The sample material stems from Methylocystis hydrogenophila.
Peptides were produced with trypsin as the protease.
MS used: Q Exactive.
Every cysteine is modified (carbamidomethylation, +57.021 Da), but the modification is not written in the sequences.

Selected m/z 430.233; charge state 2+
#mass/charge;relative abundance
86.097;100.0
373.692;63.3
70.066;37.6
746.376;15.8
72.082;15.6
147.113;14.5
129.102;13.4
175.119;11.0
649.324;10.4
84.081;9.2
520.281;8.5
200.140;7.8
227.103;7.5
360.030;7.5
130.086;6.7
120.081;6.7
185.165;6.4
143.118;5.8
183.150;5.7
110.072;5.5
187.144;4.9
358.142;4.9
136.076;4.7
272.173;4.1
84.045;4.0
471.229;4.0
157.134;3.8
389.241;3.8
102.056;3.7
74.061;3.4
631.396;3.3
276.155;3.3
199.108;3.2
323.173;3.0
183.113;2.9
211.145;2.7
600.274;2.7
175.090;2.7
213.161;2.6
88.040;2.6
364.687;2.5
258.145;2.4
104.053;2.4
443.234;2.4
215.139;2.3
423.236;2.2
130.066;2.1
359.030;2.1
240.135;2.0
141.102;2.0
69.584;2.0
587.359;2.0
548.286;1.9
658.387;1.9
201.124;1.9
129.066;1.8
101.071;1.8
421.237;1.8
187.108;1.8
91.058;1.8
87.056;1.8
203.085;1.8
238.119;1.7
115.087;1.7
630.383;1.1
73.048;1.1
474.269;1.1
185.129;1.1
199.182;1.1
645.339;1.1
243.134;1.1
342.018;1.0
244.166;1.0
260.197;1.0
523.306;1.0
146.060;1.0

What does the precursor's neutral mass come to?
858.451 Da, found by subtracting 1.00728 from the m/z and multiplying the difference by 2.

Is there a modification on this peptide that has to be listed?
Nope.

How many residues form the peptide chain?
Its length is 7 residues.

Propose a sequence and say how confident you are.
- LPEMLEK (high, 99%)

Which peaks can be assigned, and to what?
- L/I immonium, 86.097
- y6++, 373.692
- P immonium, 70.066
- y6, 746.376
- y1, 147.113
- y1-H2O, 129.102
- y5, 649.324
- K-NH3 immonium, 84.081
- y4, 520.281
- PE internal, 227.103
- y1-NH3, 130.086
- a2, 183.150
- PEM internal, 358.142
- E-H2O immonium, 84.045
- b4, 471.229
- y3, 389.241
- E immonium, 102.056
- y2, 276.155
- PE-CO internal, 199.108
- b2, 211.145
- PEMLE internal, 600.274
- y6-H2O++, 364.687
- y2-H2O, 258.145
- M immonium, 104.053
- a4, 443.234
- LE-CO internal, 215.139
- LE internal, 243.134

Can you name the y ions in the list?
y1, y2, y3, y4, y5 and y6.

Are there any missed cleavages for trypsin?
Zero missed sites.

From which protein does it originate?
ChbG/HpnK family deacetylase (EHO51_06200, A0A3G8M356, Methylocystis rosea), residues 265 to 271.

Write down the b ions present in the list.
b2 and b4.